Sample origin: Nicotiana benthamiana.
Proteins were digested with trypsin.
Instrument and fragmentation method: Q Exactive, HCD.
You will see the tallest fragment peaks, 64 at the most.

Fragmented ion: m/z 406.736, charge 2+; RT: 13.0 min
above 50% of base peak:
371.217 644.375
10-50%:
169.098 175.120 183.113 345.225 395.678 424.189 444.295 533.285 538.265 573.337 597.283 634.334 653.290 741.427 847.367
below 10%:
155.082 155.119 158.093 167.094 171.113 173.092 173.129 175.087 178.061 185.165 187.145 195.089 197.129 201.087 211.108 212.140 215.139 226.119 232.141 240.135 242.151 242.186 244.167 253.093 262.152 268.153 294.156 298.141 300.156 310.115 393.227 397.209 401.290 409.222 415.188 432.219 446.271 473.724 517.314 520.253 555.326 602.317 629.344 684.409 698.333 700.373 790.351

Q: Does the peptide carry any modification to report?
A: None.

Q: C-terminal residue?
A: Arginine [R].

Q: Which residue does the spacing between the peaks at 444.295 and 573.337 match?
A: The step is 129.042; glutamate (E) has residue mass 129.043 and matches it.

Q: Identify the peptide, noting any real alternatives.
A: APAEVLGR
Posterior probability: 99%

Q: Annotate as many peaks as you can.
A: 644.375 (y(6)) | 371.217 (y(7) 2+) | 573.337 (y(5)) | 169.098 (b(2)) | 444.295 (y(4)) | 175.120 (y(1)) | 345.225 (y(3)) | 741.427 (y(7)) | 298.141 (int. PAE) | 158.093 (y(1)-NH3) | 232.141 (y(2)) | 240.135 (b(3)) | 300.156 (int. AEV) | 555.326 (y(5)-H2O) | 212.140 (a(3)) | 201.087 (int. AE) | 173.092 (int. AE-CO) | 397.209 (int. PAEV) | 171.113 (int. LG)

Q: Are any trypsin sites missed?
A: None.